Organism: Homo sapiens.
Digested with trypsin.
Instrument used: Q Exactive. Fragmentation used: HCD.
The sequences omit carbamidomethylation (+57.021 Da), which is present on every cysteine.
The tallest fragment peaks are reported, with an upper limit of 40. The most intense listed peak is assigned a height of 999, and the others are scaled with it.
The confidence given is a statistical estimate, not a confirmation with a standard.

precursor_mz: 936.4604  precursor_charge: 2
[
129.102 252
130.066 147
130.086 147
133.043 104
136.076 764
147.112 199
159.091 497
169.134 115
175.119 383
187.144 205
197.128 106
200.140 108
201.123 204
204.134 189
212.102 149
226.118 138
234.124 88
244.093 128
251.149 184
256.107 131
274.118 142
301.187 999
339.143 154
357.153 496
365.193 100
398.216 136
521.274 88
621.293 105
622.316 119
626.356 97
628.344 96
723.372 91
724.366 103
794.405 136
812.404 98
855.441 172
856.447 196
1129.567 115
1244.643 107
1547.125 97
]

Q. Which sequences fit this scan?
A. WSTISENLFATTGYPGK, 0.99

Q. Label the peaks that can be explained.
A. y1-H2O at 129.10 | y1-NH3 at 130.09 | immonium Y at 136.08 | y1 at 147.11 | immonium W at 159.09 | internal IS at 201.12 | y2 at 204.13 | internal EN at 244.09 | b2-H2O at 256.11 | b2 at 274.12 | y3 at 301.19 | b3-H2O at 357.15 | y5 at 521.27 | y6 at 622.32 | y7 at 723.37 | y8 at 794.41

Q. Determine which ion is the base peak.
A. The identity of the m/z 301.187 peak is y3: the last 3 residues (PGK), charge 1+.

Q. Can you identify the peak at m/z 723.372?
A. Ion y7 is the peak at m/z 723.372: the last 7 residues (TTGYPGK), charge 1+.

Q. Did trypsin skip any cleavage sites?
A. No, none.